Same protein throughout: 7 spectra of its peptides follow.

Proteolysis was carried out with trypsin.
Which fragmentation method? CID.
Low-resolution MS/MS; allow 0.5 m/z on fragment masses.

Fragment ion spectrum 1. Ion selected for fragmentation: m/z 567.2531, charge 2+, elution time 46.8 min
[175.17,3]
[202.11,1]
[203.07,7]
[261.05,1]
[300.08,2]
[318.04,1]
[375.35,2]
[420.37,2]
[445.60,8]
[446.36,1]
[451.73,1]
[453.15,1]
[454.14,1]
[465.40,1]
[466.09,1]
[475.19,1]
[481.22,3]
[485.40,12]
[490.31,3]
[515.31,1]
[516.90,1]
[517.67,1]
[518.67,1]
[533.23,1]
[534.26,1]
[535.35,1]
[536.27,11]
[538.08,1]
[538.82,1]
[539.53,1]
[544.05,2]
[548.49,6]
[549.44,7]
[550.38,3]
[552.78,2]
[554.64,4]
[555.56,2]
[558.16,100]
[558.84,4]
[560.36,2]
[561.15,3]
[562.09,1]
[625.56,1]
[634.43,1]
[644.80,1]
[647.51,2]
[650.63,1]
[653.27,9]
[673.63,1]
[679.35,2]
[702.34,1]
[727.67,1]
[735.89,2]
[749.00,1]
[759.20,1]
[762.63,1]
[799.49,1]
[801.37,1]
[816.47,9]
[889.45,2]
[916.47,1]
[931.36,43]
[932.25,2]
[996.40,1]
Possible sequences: {"TTDYYDVEK": "high, 99%"}
Peak labels:
y4: 490.31
y5: 653.27
y6: 816.47
y7: 931.36
b2: 203.07
b4: 481.22
a2: 175.17
precursor-H2O++: 558.16
y7 isotope: 932.25

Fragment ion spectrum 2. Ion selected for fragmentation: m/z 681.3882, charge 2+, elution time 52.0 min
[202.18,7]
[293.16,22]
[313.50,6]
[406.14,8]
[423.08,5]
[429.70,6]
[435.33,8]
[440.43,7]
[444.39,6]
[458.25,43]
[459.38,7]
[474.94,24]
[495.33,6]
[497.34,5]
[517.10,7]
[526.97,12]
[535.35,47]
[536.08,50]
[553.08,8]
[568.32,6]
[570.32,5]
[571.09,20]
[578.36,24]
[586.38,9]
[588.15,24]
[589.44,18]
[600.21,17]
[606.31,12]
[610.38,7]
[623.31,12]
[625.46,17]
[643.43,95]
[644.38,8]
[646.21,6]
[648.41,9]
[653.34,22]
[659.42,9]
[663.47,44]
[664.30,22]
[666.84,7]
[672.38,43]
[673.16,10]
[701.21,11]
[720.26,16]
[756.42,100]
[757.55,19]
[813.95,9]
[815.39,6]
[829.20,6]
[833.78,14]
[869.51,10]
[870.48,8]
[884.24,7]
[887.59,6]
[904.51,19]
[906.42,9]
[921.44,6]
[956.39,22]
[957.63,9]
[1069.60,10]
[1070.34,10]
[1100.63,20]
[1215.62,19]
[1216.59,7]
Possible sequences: {"YELSLLGKPVDK": "high, 99%"}
Peak labels:
y4: 458.25
y5: 586.38
y6: 643.43
y7: 756.42
y8: 869.51
y8++: 435.33
y10: 1069.60
y10++: 535.35
b2: 293.16
b3: 406.14
b5: 606.31
b8: 904.51
b10: 1100.63
b11: 1215.62
y5-H2O: 568.32
b8-NH3: 887.59
a5: 578.36
precursor-H2O++: 672.38
y4 isotope: 459.38
y6 isotope: 644.38
y7 isotope: 757.55
b11 isotope: 1216.59

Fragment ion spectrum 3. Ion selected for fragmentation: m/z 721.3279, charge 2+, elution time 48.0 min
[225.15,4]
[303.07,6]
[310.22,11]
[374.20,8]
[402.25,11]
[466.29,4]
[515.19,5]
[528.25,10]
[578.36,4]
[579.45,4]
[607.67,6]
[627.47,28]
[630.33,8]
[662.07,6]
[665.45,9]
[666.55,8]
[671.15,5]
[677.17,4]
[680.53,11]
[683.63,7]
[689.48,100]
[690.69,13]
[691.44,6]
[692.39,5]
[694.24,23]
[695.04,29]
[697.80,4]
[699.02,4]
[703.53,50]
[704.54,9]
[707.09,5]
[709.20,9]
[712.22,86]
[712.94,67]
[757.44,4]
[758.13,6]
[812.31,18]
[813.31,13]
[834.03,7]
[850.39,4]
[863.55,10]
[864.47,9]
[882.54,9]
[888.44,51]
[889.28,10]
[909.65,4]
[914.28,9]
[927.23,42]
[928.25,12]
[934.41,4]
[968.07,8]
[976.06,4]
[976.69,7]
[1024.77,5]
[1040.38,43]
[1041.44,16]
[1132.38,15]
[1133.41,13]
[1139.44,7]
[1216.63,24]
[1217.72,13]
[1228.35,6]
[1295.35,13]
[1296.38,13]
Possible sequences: {"TSNVIDM[Oxidation]HSMYK": "high, 99%"}
Peak labels:
y2: 310.22
y4: 528.25
y5: 665.45
y6: 812.31
y7: 927.23
y8: 1040.38
y9: 1139.44
y10++: 627.47
b3: 303.07
b4: 402.25
b5: 515.19
b6: 630.33
b8: 914.28
b10: 1132.38
b11: 1295.35
a4: 374.20
precursor-H2O++: 712.22
y7 isotope: 928.25
y8 isotope: 1041.44
b10 isotope: 1133.41
b11 isotope: 1296.38

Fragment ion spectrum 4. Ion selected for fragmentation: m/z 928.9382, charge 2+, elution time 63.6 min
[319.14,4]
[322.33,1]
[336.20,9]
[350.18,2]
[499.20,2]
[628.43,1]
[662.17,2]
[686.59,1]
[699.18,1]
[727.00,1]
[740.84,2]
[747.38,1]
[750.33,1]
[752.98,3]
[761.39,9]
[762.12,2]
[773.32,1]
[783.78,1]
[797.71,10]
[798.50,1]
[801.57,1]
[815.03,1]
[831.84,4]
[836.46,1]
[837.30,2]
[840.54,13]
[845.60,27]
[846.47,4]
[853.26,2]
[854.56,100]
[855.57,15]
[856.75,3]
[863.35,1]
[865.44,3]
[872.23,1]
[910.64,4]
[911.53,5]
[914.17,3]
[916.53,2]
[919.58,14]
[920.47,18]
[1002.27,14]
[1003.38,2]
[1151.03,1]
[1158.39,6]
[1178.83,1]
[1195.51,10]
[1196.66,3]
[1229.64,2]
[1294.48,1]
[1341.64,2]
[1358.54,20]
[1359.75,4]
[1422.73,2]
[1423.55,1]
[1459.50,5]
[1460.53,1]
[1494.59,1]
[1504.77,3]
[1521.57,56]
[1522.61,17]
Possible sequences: {"LNGITEARPNEYYWM": "high, 99%"}
Peak labels:
y2: 336.20
y4: 662.17
y7: 1002.27
y8: 1158.39
y11: 1459.50
b5: 499.20
b11: 1195.51
b13: 1521.57
b13++: 761.39
b14++: 854.56
b8-H2O: 837.30
b12-NH3: 1341.64
b12 or y10: 1358.54
precursor-H2O++: 919.58
y7 isotope: 1003.38
b11 isotope: 1196.66
y11 isotope: 1460.53
b13 isotope: 1522.61

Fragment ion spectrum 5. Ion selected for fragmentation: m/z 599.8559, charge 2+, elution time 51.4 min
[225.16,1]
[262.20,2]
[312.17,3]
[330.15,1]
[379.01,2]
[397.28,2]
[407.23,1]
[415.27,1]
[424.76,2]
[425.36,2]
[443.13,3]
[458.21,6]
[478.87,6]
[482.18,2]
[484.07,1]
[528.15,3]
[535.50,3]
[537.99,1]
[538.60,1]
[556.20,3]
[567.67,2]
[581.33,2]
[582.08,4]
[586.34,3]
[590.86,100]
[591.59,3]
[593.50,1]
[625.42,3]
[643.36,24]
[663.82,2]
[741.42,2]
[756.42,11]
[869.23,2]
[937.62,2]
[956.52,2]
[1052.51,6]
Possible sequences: {"ELSLLGKPVDK": "high, 99%"}
Peak labels:
y4: 458.21
y5: 586.34
y6: 643.36
y7: 756.42
y9++: 478.87
y10++: 535.50
b3: 330.15
b4: 443.13
b5: 556.20
b7: 741.42
b10: 1052.51
y6-H2O: 625.42
b3-H2O: 312.17
precursor-H2O++: 590.86

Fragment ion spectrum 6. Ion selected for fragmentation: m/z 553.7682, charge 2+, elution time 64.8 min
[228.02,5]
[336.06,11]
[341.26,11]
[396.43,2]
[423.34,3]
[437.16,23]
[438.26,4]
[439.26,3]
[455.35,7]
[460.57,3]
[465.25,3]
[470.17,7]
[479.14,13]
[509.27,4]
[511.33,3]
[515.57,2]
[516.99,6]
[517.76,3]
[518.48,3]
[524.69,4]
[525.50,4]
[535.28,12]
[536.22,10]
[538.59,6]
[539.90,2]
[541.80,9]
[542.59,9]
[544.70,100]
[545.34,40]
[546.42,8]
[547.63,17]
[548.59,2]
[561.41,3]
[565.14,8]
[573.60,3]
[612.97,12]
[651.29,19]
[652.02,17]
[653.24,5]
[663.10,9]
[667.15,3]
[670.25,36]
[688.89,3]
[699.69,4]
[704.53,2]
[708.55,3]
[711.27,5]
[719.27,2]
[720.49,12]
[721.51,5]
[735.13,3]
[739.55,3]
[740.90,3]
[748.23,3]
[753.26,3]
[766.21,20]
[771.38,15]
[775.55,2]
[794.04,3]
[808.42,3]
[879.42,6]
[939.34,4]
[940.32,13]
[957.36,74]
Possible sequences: {"NIINSQTWM": "high, 99%"}
Peak labels:
y2: 336.06
y4: 565.14
y5: 652.02
y6: 766.21
y7: 879.42
b2: 228.02
b3: 341.26
b4: 455.35
b6: 670.25
b7: 771.38
b8: 957.36
y6-H2O: 748.23
b7-H2O: 753.26
b8-H2O: 939.34
b8-NH3: 940.32
y3 or b4-H2O: 437.16
precursor-H2O++: 544.70

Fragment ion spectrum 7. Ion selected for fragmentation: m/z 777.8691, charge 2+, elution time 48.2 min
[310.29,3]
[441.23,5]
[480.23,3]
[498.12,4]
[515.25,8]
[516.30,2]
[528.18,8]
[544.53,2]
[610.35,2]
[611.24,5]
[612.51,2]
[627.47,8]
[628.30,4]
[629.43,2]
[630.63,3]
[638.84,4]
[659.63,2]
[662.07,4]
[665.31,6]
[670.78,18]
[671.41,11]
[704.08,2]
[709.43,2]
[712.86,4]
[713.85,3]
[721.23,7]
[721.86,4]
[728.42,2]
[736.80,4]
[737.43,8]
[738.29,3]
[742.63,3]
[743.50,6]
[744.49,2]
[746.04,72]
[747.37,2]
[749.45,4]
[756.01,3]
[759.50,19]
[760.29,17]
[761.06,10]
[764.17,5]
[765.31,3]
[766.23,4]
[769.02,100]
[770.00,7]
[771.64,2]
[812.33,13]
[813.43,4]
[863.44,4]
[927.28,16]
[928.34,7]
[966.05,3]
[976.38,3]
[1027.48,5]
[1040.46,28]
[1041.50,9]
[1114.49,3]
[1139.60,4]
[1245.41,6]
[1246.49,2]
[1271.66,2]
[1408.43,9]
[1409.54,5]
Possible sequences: {"LTSNVIDM[Oxidation]HSMYK": "high, 99%"}
Peak labels:
y2: 310.29
y3: 441.23
y4: 528.18
y5: 665.31
y6: 812.33
y7: 927.28
y8: 1040.46
y9: 1139.60
y10++: 627.47
y11++: 670.78
b5: 515.25
b6: 628.30
b7: 743.50
b9: 1027.48
b10: 1114.49
b11: 1245.41
b12: 1408.43
b6-H2O: 610.35
b6-NH3: 611.24
precursor-H2O++: 769.02
b5 isotope: 516.30
b7 isotope: 744.49
y6 isotope: 813.43
y7 isotope: 928.34
y8 isotope: 1041.50
b11 isotope: 1246.49
b12 isotope: 1409.54

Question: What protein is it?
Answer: Putative endopeptidase (SAMN02745229_03745, A0A1M6EM26, Butyrivibrio fibrisolvens).

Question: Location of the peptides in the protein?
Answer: TTDYYDVEK (251-259), LNGITEARPNEYYWM (347-361), NIINSQTWM (402-410), LTSNVIDMHSMYK (454-466), TSNVIDMHSMYK (455-466), YELSLLGKPVDK (468-479), ELSLLGKPVDK (469-479).

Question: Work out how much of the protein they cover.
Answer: 58/685 residues (8%).